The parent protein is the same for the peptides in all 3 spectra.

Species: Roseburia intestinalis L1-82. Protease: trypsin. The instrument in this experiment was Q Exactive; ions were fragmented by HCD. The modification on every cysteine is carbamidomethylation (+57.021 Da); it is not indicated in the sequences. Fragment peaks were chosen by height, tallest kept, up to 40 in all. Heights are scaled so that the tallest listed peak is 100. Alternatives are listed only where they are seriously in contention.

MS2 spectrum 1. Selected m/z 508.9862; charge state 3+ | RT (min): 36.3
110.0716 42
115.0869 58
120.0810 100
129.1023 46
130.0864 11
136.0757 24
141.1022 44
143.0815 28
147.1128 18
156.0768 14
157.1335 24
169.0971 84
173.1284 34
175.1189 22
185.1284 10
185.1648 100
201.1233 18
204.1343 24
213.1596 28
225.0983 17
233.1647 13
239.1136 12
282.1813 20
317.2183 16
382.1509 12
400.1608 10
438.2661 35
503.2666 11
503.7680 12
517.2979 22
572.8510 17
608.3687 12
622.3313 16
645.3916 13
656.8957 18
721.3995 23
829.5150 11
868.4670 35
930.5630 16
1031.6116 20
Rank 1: IVPALTTALKAELGK
Chance of being right: 0.99
Fragment assignments: 129.1023 = y1-18, 130.0864 = y1-17, 147.1128 = y1, 185.1648 = a2, 204.1343 = y2, 213.1596 = b2, 282.1813 = PAL internal, 317.2183 = y3, 438.2661 = y13^3, 517.2979 = y5, 572.8510 = y11^2, 608.3687 = y12^2, 645.3916 = y6, 656.8957 = y13^2, 829.5150 = y8, 930.5630 = y9, 1031.6116 = y10

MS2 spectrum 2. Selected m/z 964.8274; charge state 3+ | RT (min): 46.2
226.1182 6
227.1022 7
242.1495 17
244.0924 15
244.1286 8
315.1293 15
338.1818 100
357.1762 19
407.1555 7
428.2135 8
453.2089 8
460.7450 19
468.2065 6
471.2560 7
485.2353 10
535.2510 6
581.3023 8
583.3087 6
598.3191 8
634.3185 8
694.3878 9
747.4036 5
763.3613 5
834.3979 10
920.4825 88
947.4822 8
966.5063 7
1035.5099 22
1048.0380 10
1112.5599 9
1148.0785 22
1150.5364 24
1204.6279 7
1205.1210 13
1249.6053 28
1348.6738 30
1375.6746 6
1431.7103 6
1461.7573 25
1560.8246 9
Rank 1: GLADQLAEYGADKVIVVDDPELKDYR
Chance of being right: 0.99
Fragment assignments: 227.1022 = PE internal, 242.1495 = b3, 244.0924 = DQ internal, 244.1286 = DK internal, 315.1293 = ADQ internal, 338.1818 = y2, 357.1762 = b4, 407.1555 = YGAD internal, 428.2135 = LADQ internal, 453.2089 = y3, 460.7450 = y7^2, 468.2065 = b5-17, 485.2353 = b5, 581.3023 = y4, 583.3087 = PELKD internal, 598.3191 = b6, 694.3878 = y5, 920.4825 = y7, 966.5063 = y17^2, 1035.5099 = y8, 1048.0380 = y18^2, 1112.5599 = y19^2, 1148.0785 = y20^2, 1150.5364 = y9, 1204.6279 = y21^2, 1205.1210 = y21^2 M+1, 1249.6053 = y10, 1348.6738 = y11, 1431.7103 = b14, 1461.7573 = y12, 1560.8246 = y13

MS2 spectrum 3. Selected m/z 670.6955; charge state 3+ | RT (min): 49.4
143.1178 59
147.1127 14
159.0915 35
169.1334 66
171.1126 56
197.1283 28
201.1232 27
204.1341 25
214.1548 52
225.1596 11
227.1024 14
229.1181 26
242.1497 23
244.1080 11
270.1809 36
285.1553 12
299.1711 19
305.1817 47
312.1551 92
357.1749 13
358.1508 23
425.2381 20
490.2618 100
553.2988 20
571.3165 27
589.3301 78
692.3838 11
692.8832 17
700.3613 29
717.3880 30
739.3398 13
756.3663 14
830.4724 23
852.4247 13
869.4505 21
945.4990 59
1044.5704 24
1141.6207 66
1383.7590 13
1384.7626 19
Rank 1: AVVENGWLPVDLQVGQTGK
Chance of being right: 0.99
Fragment assignments: 143.1178 = a2, 147.1127 = y1, 159.0915 = imm W, 169.1334 = PV-28 internal, 171.1126 = b2, 197.1283 = PV internal, 201.1232 = VE-28 internal, 204.1341 = y2, 214.1548 = LQ-28 internal, 229.1181 = VE internal, 242.1497 = LQ internal, 244.1080 = GW internal, 270.1809 = b3, 285.1553 = QVG internal, 305.1817 = y3, 312.1551 = PVD internal, 357.1749 = DLQ internal, 358.1508 = NGW internal, 425.2381 = LPVD internal, 490.2618 = y5, 553.2988 = PVDLQ internal, 571.3165 = y11^2, 589.3301 = y6, 700.3613 = y7-17, 717.3880 = y7, 739.3398 = b7-17, 756.3663 = b7, 830.4724 = y8, 852.4247 = b8-17, 869.4505 = b8, 945.4990 = y9, 1044.5704 = y10, 1141.6207 = y11

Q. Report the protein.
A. Caffeyl-CoA reductase-Etf complex subunit CarE (etfA, C7G573).

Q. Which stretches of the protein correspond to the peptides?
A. GLADQLAEYGADKVIVVDDPELKDYR (53-78), AVVENGWLPVDLQVGQTGK (262-280), IVPALTTALKAELGK (334-348).

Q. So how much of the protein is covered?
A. The sequence coverage is 60 of 348 residues, equal to 17%.